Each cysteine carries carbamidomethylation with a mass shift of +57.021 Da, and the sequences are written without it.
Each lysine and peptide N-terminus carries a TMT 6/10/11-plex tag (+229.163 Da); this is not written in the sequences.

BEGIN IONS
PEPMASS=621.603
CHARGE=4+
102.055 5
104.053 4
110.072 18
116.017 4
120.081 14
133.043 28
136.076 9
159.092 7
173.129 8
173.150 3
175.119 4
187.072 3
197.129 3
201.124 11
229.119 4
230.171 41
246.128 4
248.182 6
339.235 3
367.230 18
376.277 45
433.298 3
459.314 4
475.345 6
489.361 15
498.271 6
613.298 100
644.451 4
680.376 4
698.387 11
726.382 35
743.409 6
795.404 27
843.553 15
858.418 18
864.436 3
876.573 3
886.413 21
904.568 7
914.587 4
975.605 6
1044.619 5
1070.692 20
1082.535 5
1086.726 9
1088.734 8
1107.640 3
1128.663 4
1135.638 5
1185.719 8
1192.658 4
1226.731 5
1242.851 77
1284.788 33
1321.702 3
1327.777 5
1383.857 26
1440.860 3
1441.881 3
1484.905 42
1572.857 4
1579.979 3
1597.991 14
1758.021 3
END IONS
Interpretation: HMDLCLTVVDRAPGSLIK (secure, 99%)
Calculated monoisotopic mass: 2482.3806 Da | Matched intensity: 67% | Bonds covered: 14 of 17 | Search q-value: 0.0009 | Source protein: Polypeptide N-acetylgalactosaminyltransferase 2 (GALNT2, Q10471) | Position in protein: 492-509 | Protein's organism: Homo sapiens | Residues whose order the peaks leave open: P13-L16
Peak annotations: 104.053 imm(M), 110.072 imm(H), 133.043 imm(C(cam)), 173.129 internal TV-CO, 201.124 internal TV, 229.119 internal DL, 230.171 cleaved tag, 339.235 a1+, 367.230 b1+, 376.277 y1+, 489.361 y2+, 498.271 b2+, 613.298 b3+, 698.387 a4+, 726.382 b4+, 843.553 y6+, 858.418 a5+, 886.413 b5+, 914.587 y7+, 1070.692 y8+, 1082.535 b7-H2O+, 1185.719 y9+, 1284.788 y10+, 1383.857 y11+, 1484.905 y12+, 1579.979 y13-H2O+, 1597.991 y13+, 1758.021 y14+

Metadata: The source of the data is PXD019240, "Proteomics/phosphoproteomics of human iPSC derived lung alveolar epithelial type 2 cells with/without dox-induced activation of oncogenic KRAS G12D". The biological material was derived from Homo sapiens. Conditions of this sample: strain: iPSC line with NKX2-1 GFP and SFTPC tdTomato reporters; material: iPSC-derived alveolar epithelial type 2 cells; genotype: doxycycline-inducible KRAS G12D in AAVS1; extract: whole proteome; tmt mix: doxycycline vs vehicle. The enzyme used for digestion was trypsin. Instrument | Q Exactive HF-X. Fragment peaks have been charge-reduced to 1+ wherever their charge could be determined.